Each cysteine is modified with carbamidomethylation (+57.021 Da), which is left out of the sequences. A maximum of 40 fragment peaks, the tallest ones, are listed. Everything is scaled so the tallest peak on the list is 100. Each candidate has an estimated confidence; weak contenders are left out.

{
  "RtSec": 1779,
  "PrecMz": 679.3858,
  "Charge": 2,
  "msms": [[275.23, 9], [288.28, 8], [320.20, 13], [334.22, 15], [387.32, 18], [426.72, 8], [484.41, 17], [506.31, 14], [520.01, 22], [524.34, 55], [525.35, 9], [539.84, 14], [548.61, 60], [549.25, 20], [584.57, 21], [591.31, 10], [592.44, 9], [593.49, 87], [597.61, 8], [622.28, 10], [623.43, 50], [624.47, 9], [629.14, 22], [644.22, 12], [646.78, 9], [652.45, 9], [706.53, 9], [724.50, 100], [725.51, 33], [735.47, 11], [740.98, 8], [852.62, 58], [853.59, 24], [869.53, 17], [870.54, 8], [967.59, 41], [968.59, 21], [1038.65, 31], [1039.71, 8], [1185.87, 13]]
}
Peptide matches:
1. TAFADKTVHVLR 0.99
Modified residues: none; Calculated mass: 1356.7514 Da; Mass error: +4.2 ppm; Cleavages seen: 10 of 11; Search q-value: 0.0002; Neutral mass: 1356.757 Da; Residues the ladder does not order: L11-R12
Peaks accounted for:
288.28,y2
387.32,y3
524.34,y4
623.43,y5
724.50,y6
852.62,y7
967.59,y8
484.41,y8++
1038.65,y9
520.01,y9++
1185.87,y10
593.49,y10++
629.14,y11++
320.20,b3
506.31,b5
735.47,b7
706.53,y6-H2O
584.57,y10-H2O++
525.35,y4 M+1
624.47,y5 M+1
725.51,y6 M+1
853.59,y7 M+1
968.59,y8 M+1
1039.71,y9 M+1

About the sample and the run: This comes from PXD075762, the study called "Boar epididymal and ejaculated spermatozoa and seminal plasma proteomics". Sample organism: Sus scrofa domesticus. SDS protein extraction, SDS-PAGE (4-20%) cut into 20 bands, in-gel digestion, C18 zip-tip cleanup; nanoLC (PepMap C18 50 cm, 90 min gradient) on LTQ Orbitrap Velos, positive DDA top-20 CID. Sample details: strain: Pietrain; material: ejaculated spermatozoa; health: mature fertile; fraction: gel band 3; extract: SDS extraction, SDS-PAGE in-gel tryptic digest. The proteins were cleaved with trypsin. Fragment spectra were generated by CID and measured on LTQ Orbitrap Velos. Fragment masses are of low resolution, good to about 0.5 m/z.